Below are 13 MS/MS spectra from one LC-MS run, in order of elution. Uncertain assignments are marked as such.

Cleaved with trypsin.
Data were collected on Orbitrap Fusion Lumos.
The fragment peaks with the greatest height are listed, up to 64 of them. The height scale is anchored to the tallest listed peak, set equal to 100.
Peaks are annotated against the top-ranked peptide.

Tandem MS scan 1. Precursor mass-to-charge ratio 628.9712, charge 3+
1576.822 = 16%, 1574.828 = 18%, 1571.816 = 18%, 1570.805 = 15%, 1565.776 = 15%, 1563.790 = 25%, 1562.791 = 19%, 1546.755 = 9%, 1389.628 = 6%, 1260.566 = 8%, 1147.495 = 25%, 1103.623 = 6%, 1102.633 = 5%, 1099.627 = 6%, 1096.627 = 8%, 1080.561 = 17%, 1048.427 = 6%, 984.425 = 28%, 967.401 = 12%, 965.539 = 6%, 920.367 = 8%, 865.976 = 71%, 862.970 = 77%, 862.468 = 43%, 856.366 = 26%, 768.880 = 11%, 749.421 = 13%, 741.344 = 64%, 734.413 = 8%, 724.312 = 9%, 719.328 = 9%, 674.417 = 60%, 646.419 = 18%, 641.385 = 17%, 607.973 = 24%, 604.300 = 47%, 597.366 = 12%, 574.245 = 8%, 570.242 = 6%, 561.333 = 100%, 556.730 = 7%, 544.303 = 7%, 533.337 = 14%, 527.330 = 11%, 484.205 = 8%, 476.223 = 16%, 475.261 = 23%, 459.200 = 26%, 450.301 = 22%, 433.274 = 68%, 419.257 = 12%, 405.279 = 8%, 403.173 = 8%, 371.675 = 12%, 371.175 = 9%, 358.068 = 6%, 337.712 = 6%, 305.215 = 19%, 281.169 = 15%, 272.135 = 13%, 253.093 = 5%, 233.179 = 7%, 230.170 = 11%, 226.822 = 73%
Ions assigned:
| m/z | ion |
|---|---|
| 403.17 | y5++ |
| 920.37 | y6+ +D |
| 1048.43 | y7+ +Q |
| 433.27 | b1+ +(+304.21)-Q |
| 561.33 | b2+ +Q |
| 674.42 | b3+ +L |
| 965.54 | b5+ +YQ |
| 1080.56 | b6+ +D |
| 476.22 | y3-CH4SO+ |
| 741.34 | y5-CH4SO+ |
| 371.18 | y5-CH4SO++ |
| 856.37 | y6-CH4SO+ |
| 984.43 | y7-CH4SO+ |
| 1147.50 | y8-CH4SO+ |
| 544.30 | b2-NH3+ |
| 405.28 | a1+ |
| 533.34 | a2+ |
| 646.42 | a3+ |
| 305.22 | whole tag |
Call: (+304.21)-QQLYQDHQW(+31.99)M(+15.99)R - medium; else (+304.21)-QQLYQDH(+15.99)QW(+31.99)MR - very low
Localization is not certain.

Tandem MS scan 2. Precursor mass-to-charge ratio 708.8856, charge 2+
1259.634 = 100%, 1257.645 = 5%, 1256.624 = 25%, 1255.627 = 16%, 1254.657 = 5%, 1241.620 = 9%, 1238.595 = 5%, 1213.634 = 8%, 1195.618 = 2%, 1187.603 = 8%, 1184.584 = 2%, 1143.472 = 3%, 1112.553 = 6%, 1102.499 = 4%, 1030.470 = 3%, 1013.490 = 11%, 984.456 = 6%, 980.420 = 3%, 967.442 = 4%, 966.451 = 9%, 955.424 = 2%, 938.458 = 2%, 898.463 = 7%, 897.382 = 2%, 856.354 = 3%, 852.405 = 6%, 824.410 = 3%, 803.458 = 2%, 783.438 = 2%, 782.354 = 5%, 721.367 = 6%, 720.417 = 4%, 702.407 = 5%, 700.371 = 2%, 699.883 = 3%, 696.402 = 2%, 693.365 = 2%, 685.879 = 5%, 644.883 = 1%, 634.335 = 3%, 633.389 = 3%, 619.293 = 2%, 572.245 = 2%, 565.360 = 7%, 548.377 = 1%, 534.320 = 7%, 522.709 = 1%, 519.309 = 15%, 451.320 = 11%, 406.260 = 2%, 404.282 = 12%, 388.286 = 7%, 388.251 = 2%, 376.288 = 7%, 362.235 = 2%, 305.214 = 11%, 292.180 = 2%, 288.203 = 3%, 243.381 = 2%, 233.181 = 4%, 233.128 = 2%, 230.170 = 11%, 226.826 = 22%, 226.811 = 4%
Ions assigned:
| m/z | ion |
|---|---|
| 451.32 | y1+ +K(+304.21) |
| 565.36 | y2+ +N |
| 696.40 | y3+ +M |
| 783.44 | y4+ +S |
| 898.46 | y5+ +S(+27.99) |
| 1013.49 | y6+ +D |
| 404.28 | b1+ +(+304.21)-V |
| 519.31 | b2+ +D |
| 634.34 | b3+ +S(+27.99) |
| 721.37 | b4+ +S |
| 852.41 | b5+ +M |
| 966.45 | b6+ +N |
| 376.29 | a1+ |
| 824.41 | a5+ |
| 938.46 | a6+ |
| 699.88 | precursor-H2O++ |
| 700.37 | precursor-NH3++ |
| 305.21 | whole tag |
Call: (+304.21)-VDS(+27.99)SMNK(+304.21) - fairly high

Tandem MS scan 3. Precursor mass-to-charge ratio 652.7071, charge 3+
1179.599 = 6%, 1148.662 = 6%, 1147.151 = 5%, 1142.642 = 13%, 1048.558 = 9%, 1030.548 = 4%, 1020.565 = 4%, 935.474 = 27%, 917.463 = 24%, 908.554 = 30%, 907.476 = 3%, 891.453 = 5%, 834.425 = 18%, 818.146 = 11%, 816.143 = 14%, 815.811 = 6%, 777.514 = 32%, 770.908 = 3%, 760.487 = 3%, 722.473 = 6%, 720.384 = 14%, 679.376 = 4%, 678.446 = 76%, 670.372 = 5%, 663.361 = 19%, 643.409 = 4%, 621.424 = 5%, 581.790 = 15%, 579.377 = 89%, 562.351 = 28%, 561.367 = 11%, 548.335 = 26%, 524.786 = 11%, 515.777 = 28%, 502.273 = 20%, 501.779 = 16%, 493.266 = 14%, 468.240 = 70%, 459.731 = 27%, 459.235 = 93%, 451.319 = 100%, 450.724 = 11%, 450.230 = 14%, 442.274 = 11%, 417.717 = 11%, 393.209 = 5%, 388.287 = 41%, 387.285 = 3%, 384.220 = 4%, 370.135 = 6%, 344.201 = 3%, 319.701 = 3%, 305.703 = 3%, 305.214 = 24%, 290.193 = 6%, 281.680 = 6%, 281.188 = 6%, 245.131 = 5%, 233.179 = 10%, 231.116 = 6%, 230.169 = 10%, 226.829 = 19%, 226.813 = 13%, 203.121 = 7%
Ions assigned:
| m/z | ion |
|---|---|
| 451.32 | y1+ +K(+304.21) |
| 579.38 | y2+ +Q |
| 290.19 | y2++ |
| 678.45 | y3+ +V |
| 777.51 | y4+ +V |
| 908.55 | y5+ +M |
| 548.34 | b2+ +K(+304.21)D |
| 663.36 | b3+ +D |
| 720.38 | b4+ +G |
| 834.43 | b5+ +N |
| 417.72 | b5++ |
| 935.47 | b6+ +T |
| 468.24 | b6++ |
| 1048.56 | b7+ +I |
| 524.79 | b7++ |
| 1179.60 | b8+ +M |
| 561.37 | y2-H2O+ |
| 562.35 | y2-NH3+ |
| 281.68 | y2-NH3++ |
| 760.49 | y4-NH3+ |
| 917.46 | b6-H2O+ |
| 459.24 | b6-H2O++ |
| 459.73 | b6-NH3++ |
| 1030.55 | b7-H2O+ |
| 515.78 | b7-H2O++ |
| 581.79 | b8-NH3++ |
| 907.48 | a6+ |
| 1020.57 | a7+ |
| 203.12 | int. MV-CO |
| 231.12 | int. MV |
| 245.13 | int. IM |
| 344.20 | int. IMV |
| 305.21 | whole tag |
Call: K(+304.21)DDGNTIMVVQK(+304.21) - high

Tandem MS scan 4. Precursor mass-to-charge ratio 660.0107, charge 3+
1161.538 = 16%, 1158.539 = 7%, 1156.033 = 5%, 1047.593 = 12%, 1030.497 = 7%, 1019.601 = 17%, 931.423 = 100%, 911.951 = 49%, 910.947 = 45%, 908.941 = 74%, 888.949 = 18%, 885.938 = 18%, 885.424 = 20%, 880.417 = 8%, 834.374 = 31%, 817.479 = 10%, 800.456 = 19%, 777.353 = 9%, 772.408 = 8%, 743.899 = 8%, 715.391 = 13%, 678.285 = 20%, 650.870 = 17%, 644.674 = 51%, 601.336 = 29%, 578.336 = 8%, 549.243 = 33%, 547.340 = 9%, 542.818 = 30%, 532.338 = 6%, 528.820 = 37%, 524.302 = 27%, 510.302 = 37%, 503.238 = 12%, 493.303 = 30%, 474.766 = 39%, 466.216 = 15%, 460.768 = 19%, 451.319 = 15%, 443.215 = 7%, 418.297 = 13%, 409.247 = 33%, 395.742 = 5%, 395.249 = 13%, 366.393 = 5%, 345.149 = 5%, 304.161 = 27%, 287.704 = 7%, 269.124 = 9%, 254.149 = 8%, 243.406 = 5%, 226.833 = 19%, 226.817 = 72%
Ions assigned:
| m/z | ion |
|---|---|
| 304.16 | y2+ +T(+27.99)R |
| 549.24 | y5+ +GGM |
| 678.29 | y6+ +E |
| 777.35 | y7+ +V |
| 834.37 | y8+ +G |
| 931.42 | y9+ +P |
| 466.22 | y9++ |
| 1030.50 | y10+ +V |
| 1161.54 | y11+ +M |
| 418.30 | b1+ +(+304.21)-I |
| 287.70 | b2++ +R |
| 817.48 | b4+ +NE |
| 409.25 | b4++ |
| 474.77 | b5++ +M |
| 1047.59 | b6+ +V |
| 524.30 | b6++ |
| 601.34 | b8++ +PG |
| 650.87 | b9++ +V |
| 715.39 | b10++ +E |
| 743.90 | b11++ +G |
| 772.41 | b12++ +G |
| 800.46 | b4-NH3+ |
| 1019.60 | a6+ |
| 254.15 | int. VPG |
Call: (+304.21)-IRNEMVPGVEGGMT(+27.99)R - fairly high

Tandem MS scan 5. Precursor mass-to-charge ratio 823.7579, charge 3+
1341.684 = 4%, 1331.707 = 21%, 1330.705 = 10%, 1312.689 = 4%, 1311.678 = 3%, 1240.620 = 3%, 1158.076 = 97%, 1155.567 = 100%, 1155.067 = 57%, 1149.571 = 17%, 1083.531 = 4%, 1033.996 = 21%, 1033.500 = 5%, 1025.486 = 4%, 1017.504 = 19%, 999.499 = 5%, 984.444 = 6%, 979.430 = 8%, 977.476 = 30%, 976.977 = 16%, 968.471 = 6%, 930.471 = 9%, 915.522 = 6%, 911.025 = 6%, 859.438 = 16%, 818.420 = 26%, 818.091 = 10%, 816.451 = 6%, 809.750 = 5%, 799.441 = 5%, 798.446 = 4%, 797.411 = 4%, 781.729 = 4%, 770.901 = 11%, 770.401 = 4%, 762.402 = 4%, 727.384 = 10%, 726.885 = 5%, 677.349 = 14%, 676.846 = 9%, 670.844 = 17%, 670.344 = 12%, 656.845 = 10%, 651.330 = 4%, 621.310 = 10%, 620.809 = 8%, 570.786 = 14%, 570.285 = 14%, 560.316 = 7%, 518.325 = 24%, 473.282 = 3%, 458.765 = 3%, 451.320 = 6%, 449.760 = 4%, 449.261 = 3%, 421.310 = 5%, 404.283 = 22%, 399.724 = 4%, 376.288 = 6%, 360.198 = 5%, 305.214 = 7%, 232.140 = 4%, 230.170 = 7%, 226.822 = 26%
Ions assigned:
| m/z | ion |
|---|---|
| 232.14 | y2+ +GR |
| 360.20 | y3+ +Q |
| 473.28 | y4+ +L |
| 560.32 | y5+ +S |
| 859.44 | y9+ |
| 930.47 | y10+ +A |
| 1017.50 | y11+ +S |
| 1330.71 | y14+ +TVI |
| 1033.50 | y22++ |
| 404.28 | b1+ +(+304.21)-V |
| 518.33 | b2+ +N |
| 816.45 | b6+ |
| 915.52 | b7+ +V |
| 1240.62 | b10+ +SD(+21.98)T |
| 727.38 | y7-H2O+ |
| 999.50 | y11-H2O+ |
| 1312.69 | y14-H2O+ |
| 656.85 | y14-H2O++ |
| 798.45 | b6-H2O+ |
| 376.29 | a1+ |
| 818.09 | precursor-NH3+++ |
| 305.21 | whole tag |
| 818.42 | precursor-NH3+++ iso1 |
Call: (+304.21)-VNPGGSVSDTVISAGGGQSLQGR with a sodium ion in place of a proton (+21.982 Da); the site is not settled - fairly high

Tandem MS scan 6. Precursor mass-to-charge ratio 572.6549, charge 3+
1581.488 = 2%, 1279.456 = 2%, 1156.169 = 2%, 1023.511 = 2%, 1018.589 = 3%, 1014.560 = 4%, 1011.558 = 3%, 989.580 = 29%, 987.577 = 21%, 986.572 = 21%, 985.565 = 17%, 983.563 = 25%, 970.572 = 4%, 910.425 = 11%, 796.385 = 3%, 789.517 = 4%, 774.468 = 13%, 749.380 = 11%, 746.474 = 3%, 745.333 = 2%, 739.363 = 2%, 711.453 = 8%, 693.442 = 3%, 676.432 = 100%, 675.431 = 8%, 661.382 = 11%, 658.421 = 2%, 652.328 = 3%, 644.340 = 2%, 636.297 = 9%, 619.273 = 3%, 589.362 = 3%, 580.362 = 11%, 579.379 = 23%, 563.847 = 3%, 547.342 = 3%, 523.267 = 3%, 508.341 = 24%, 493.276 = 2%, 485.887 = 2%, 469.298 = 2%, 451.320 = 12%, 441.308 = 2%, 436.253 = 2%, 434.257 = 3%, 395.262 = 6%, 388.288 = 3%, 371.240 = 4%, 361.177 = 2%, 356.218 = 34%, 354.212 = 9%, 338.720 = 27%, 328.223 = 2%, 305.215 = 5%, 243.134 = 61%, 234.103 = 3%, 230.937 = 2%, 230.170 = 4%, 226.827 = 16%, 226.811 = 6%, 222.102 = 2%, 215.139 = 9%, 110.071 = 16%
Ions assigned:
| m/z | ion |
|---|---|
| 451.32 | y1+ +K(+304.21) |
| 580.36 | y2+ +E |
| 693.44 | y3+ +I |
| 436.25 | b1+ +(+304.21)-M |
| 652.33 | b3+ +N(+0.98)T |
| 739.36 | b4+ +S |
| 796.39 | b5+ +G |
| 910.43 | b6+ +N |
| 1023.51 | b7+ +L |
| 675.43 | y3-H2O+ |
| 395.26 | y4-NH3++ |
| 356.22 | int. LIE |
| 305.22 | whole tag |
Call: (+304.21)-MN(+0.98)TSGNLIEK(+304.21) - fairly high

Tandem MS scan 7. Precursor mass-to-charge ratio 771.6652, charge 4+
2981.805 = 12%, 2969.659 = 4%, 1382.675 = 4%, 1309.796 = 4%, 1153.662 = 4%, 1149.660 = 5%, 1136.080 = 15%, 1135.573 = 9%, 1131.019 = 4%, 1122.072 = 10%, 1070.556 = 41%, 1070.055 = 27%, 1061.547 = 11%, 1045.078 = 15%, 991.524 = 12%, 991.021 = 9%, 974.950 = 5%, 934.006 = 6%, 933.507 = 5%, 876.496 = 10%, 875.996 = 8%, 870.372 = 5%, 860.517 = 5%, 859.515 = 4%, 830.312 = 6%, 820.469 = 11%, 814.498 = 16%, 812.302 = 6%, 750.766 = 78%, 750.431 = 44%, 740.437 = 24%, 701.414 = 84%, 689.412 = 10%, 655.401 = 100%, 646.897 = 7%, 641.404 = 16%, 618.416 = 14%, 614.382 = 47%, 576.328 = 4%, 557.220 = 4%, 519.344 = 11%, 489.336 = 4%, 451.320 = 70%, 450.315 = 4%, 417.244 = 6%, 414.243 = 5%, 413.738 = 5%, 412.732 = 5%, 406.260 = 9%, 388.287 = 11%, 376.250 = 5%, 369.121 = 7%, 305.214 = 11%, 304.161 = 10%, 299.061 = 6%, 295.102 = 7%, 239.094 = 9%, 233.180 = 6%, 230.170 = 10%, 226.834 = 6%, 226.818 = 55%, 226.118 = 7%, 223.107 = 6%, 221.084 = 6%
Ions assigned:
| m/z | ion |
|---|---|
| 451.32 | y1+ +K(+304.21) |
| 614.38 | y2+ +Y |
| 701.41 | y3+ +S |
| 814.50 | y4+ +I |
| 406.26 | b1+ +(+304.21)-T |
| 519.34 | b2+ +I |
| 618.42 | b3+ +V |
| 820.47 | b5+ +SD |
| 1309.80 | b7+ +GK(+304.21) |
| 655.40 | b7++ |
| 876.00 | b11++ |
| 933.51 | b12++ +N(+0.98) |
| 991.02 | b13++ +D |
| 1070.06 | b15++ +TG |
| 1135.57 | b16++ +M |
| 1061.55 | b15-NH3++ |
| 226.12 | int. PQ |
| 557.22 | int. PQTDN(+0.98) |
| 305.21 | whole tag |
| 876.50 | b11++ iso1 |
| 934.01 | b12++ iso1 |
| 991.52 | b13++ iso1 |
| 1070.56 | b15++ iso1 |
| 1136.08 | b16++ iso1 |
Call: (+304.21)-TIVSDGK(+304.21)PQTDN(+0.98)DTGMISYK(+304.21) - medium; else (+304.21)-TIVSDGK(+304.21)PQ(+0.98)TDNDTGMISYK(+304.21) - very low
Localization is not certain.

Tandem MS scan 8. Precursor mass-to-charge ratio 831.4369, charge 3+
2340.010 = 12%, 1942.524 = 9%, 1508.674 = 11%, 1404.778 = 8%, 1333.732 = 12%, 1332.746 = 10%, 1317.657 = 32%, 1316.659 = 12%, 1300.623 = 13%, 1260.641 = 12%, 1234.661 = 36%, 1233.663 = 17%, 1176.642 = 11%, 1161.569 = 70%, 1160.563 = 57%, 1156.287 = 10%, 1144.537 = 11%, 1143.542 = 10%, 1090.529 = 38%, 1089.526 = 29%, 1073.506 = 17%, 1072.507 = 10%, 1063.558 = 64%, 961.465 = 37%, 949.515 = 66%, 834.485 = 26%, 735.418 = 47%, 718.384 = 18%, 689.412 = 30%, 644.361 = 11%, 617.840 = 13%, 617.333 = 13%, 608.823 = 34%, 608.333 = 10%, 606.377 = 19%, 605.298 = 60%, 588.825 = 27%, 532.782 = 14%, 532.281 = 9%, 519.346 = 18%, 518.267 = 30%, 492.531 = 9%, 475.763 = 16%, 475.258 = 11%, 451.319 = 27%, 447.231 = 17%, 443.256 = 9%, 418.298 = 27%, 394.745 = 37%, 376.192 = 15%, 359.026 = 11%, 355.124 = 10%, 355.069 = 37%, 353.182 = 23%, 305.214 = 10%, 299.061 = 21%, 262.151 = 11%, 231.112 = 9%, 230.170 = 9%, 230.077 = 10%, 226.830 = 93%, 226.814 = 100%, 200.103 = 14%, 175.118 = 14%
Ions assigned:
| m/z | ion |
|---|---|
| 175.12 | y1+ +R |
| 262.15 | y2+ +S |
| 376.19 | y3+ +N |
| 447.23 | y4+ +A |
| 518.27 | y5+ +A |
| 605.30 | y6+ +S |
| 718.38 | y7+ +L |
| 961.47 | y9+ +EN |
| 1089.53 | y10+ +Q |
| 1160.56 | y11+ +A |
| 1316.66 | y13+ +GV |
| 418.30 | b1+ +(+304.21)-L |
| 519.35 | b2+ +T |
| 606.38 | b3+ +S |
| 735.42 | b4+ +T(+27.99) |
| 834.49 | b5+ +V |
| 949.52 | b6+ +D |
| 1063.56 | b7+ +N |
| 1176.64 | b8+ +L |
| 1233.66 | b9+ +G |
| 1072.51 | y10-NH3+ |
| 1143.54 | y11-NH3+ |
| 200.10 | int. AQ |
| 230.08 | int. DN |
| 305.21 | whole tag |
| 1090.53 | y10+ iso1 |
| 1144.54 | y11-NH3+ iso1 |
| 1161.57 | y11+ iso1 |
Call: (+304.21)-LTST(+27.99)VDNLGVAQENLSAANSR - fairly high; else (+304.21)-LTS(+27.99)TVDNLGVAQENLSAANSR - very low
Localization is not certain.

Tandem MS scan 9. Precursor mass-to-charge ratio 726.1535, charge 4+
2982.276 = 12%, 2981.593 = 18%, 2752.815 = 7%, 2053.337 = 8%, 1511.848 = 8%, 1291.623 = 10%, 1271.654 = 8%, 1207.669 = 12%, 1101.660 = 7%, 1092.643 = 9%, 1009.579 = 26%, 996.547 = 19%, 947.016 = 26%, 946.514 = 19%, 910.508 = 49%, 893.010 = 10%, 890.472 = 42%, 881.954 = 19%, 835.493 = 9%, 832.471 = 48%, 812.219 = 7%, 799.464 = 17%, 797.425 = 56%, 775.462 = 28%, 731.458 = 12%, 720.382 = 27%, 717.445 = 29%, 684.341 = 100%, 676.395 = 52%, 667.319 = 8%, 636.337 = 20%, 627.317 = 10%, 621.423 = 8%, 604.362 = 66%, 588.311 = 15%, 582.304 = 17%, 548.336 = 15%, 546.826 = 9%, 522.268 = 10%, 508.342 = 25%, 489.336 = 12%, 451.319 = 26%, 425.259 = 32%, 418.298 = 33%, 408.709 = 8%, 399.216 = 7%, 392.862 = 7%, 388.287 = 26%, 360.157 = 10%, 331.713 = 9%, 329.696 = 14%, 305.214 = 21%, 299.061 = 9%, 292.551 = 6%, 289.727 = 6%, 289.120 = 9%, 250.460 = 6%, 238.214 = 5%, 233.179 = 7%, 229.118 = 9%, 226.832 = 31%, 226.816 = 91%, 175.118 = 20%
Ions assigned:
| m/z | ion |
|---|---|
| 175.12 | y1+ +R |
| 425.26 | y3+ +LH |
| 627.32 | y5+ +SD |
| 684.34 | y6+ +G |
| 797.43 | y7+ +L |
| 399.22 | y7++ |
| 910.51 | y8+ +L |
| 1009.58 | y9+ +V |
| 835.49 | y12++ +K(+304.21)DI |
| 893.01 | y13++ +D |
| 418.30 | b1+ +(+304.21)-I |
| 489.34 | b2+ +A |
| 604.36 | b3+ +D |
| 717.45 | b4+ +L |
| 832.47 | b5+ +D |
| 946.51 | b6+ +N |
| 890.47 | b11++ |
| 947.02 | b12++ +I |
| 996.55 | b13++ +V |
| 667.32 | y6-NH3+ |
| 881.95 | b11-NH3++ |
| 229.12 | int. DL |
| 548.34 | int. DK(+304.21) |
| 720.38 | int. GDK(+304.21)D |
| 305.21 | whole tag |
Call: (+304.21)-IADLDNNGDK(+304.21)DIVLLGSDLHR - high

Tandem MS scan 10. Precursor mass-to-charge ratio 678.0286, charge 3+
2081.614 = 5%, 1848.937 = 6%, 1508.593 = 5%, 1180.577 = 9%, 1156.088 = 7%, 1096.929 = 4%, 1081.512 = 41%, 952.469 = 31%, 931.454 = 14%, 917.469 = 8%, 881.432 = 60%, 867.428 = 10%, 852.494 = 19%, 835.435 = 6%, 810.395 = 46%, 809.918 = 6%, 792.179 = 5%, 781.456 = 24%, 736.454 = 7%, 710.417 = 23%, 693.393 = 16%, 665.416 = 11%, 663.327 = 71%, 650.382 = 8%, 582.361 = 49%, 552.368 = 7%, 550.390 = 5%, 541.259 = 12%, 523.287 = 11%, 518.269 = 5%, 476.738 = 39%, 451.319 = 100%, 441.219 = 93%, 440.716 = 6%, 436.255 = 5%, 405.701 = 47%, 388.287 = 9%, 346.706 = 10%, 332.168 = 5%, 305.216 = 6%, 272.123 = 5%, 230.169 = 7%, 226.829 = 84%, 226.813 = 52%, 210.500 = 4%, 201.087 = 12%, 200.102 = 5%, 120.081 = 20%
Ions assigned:
| m/z | ion |
|---|---|
| 451.32 | y1+ +K(+304.21) |
| 582.36 | y2+ +M |
| 710.42 | y3+ +Q |
| 781.46 | y4+ +A |
| 852.49 | y5+ +A |
| 663.33 | b3+ +(+304.21)-T(+27.99)ND |
| 810.40 | b4+ +F |
| 881.43 | b5+ +A |
| 952.47 | b6+ +A |
| 1081.51 | b7+ +E |
| 1180.58 | b8+ +V |
| 693.39 | y3-NH3+ |
| 200.10 | int. AQ |
| 201.09 | int. AE |
| 272.12 | int. AAE |
| 120.08 | imm F |
| 305.22 | whole tag |
Call: (+304.21)-T(+27.99)NDFAAEVAAQMK(+304.21) - fairly high

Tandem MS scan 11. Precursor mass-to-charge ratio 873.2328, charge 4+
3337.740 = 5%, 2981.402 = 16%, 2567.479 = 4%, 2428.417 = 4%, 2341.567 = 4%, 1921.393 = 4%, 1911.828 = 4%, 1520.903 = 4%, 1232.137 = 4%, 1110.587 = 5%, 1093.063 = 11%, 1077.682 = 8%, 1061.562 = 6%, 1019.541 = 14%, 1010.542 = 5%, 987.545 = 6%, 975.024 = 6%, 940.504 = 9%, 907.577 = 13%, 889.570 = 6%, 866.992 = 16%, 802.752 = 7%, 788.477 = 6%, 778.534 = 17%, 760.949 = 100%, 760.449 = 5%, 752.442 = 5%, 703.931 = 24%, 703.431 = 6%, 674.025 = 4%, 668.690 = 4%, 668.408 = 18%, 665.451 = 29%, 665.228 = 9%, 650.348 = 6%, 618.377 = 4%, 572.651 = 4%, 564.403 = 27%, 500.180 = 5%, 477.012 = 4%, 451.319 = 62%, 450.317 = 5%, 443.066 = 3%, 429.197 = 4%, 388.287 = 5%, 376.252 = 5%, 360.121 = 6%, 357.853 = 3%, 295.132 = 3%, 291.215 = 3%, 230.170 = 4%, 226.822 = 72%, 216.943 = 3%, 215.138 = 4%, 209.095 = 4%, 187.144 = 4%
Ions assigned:
| m/z | ion |
|---|---|
| 451.32 | y1+ +K(+304.21) |
| 564.40 | y2+ +L |
| 665.45 | y3+ +T |
| 778.53 | y4+ +L |
| 907.58 | y5+ +E |
| 1077.68 | y7+ +GI |
| 376.25 | b1+ +(+304.21)-A |
| 618.38 | b3+ +LE |
| 788.48 | b5+ +VA |
| 668.41 | b7++ +DK(+304.21) |
| 703.93 | b8++ +A |
| 1520.90 | b9+ +N |
| 760.95 | b9++ |
| 866.99 | b11++ +PD |
| 940.50 | b12++ +M(+15.99) |
| 1019.54 | b14++ +SA |
| 1093.06 | b15++ +M(+15.99) |
| 889.57 | y5-H2O+ |
| 752.44 | b9-NH3++ |
| 975.02 | b13-H2O++ |
| 1010.54 | b14-H2O++ |
| 187.14 | int. LT-CO |
| 215.14 | int. LT |
| 360.12 | int. PDM(+15.99) |
| 429.20 | int. EGIE |
| 665.23 | int. PDM(+15.99)SAM(+15.99) |
Call: (+304.21)-ALEVADK(+304.21)ANPDM(+15.99)SAM(+15.99)VEGIELTLK(+304.21) - medium

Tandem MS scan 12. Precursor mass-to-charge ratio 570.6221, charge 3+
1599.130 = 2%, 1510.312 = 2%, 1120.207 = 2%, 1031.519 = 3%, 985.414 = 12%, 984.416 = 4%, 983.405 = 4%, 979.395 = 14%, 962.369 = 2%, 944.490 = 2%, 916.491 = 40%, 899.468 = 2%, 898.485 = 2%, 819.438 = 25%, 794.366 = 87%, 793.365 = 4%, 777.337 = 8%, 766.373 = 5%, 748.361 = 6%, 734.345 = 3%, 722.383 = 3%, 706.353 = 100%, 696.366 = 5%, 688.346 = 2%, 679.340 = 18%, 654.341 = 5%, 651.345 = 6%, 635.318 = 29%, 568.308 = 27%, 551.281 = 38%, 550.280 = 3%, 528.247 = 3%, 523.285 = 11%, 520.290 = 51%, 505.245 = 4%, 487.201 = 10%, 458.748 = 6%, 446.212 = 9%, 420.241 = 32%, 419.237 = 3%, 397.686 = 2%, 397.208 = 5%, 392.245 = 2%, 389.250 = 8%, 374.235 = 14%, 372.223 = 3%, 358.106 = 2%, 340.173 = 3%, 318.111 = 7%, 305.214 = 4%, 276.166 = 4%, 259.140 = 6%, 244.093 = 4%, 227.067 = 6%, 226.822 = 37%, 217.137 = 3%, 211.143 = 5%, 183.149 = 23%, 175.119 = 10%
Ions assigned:
| m/z | ion |
|---|---|
| 175.12 | y1+ +R |
| 276.17 | y2+ +T |
| 389.25 | y3+ +L |
| 520.29 | y4+ +M |
| 635.32 | y5+ +D |
| 706.35 | y6+ +A |
| 819.44 | y7+ +I |
| 916.49 | y8+ +P |
| 458.75 | y8++ |
| 1031.52 | y9+ +D |
| 420.24 | b1+ +(+304.21)-S(+27.99) |
| 551.28 | b2+ +M |
| 679.34 | b3+ +Q |
| 794.37 | b4+ +D |
| 259.14 | y2-NH3+ |
| 372.22 | y3-NH3+ |
| 688.35 | y6-H2O+ |
| 898.49 | y8-H2O+ |
| 899.47 | y8-NH3+ |
| 777.34 | b4-NH3+ |
| 392.25 | a1+ |
| 523.29 | a2+ |
| 651.35 | a3+ |
| 766.37 | a4+ |
| 183.15 | int. PI-CO |
| 211.14 | int. PI |
| 244.09 | int. QD |
| 318.11 | int. ADM |
| 397.21 | int. DPIA |
| 528.25 | int. PIADM |
| 305.21 | whole tag |
Call: (+304.21)-S(+27.99)MQDPIADMLTR - fairly high

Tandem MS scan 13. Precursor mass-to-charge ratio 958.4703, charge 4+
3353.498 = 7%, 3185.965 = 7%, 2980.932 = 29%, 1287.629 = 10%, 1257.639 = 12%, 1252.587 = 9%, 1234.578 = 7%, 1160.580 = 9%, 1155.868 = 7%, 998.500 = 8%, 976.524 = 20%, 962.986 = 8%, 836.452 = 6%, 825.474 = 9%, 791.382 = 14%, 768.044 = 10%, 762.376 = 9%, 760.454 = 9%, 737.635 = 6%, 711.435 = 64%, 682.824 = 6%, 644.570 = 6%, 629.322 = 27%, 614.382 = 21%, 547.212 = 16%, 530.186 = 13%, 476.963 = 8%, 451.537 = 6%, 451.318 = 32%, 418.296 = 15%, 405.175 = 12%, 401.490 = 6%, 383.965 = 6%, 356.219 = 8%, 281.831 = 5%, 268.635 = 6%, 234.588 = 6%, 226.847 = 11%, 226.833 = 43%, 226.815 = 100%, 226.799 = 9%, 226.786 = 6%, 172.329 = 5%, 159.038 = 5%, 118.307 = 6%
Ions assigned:
| m/z | ion |
|---|---|
| 451.32 | y1+ +K(+304.21) |
| 614.38 | y2+ +Y |
| 711.44 | y3+ +P |
| 356.22 | y3++ |
| 825.47 | y4+ +N |
| 1160.58 | y7+ +N(+0.98)GY |
| 1257.64 | y8+ +P |
| 629.32 | y8++ |
| 418.30 | b1+ +(+304.21)-I |
| 760.45 | b4+ +LND |
| 976.52 | b6+ +SE |
| 962.99 | b14++ |
| 998.50 | b15++ +A |
| 791.38 | b19+++ |
| 547.21 | int. PN(+0.98)GYN |
Call: (+304.21)-ILNDSEIIDFADHHAGTM(+15.99)AMAPN(+0.98)GYNPYK(+304.21) - fairly high